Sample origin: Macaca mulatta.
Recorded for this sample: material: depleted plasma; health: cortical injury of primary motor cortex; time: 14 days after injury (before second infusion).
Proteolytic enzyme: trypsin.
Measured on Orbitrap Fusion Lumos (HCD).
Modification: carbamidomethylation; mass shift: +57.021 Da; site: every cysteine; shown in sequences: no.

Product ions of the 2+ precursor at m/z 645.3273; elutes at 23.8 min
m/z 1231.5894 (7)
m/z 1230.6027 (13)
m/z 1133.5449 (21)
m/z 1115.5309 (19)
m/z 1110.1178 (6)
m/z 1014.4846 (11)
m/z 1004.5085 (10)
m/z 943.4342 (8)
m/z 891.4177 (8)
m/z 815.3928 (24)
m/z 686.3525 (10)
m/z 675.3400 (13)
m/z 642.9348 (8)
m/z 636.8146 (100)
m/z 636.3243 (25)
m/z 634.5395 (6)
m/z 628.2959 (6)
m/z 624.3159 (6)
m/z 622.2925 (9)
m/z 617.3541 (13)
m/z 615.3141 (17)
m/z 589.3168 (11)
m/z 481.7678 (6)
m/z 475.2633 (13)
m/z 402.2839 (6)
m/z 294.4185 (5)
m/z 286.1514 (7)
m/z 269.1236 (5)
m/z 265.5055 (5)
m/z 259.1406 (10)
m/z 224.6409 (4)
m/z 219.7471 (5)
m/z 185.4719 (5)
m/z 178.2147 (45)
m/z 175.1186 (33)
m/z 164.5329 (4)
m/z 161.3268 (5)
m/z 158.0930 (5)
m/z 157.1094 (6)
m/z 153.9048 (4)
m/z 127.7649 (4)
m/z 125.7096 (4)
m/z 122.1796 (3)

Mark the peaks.
175.1186	y1+
475.2633	y4+
675.3400	y6+
891.4177	y8+
1004.5085	y9+
1133.5449	y10+
286.1514	b2+
615.3141	b5+
686.3525	b6+
815.3928	b7+
943.4342	b8+
1014.4846	b9+
1115.5309	b10+
157.1094	y1-H2O+
158.0930	y1-NH3+
259.1406	y2-NH3+
269.1236	b2-NH3+
636.3243	prec-H2O++
636.8146	prec-NH3++

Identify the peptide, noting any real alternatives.
RELSEAEQATR - firm, 99%

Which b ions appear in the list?
b2, b5, b6, b7, b8, b9 and b10.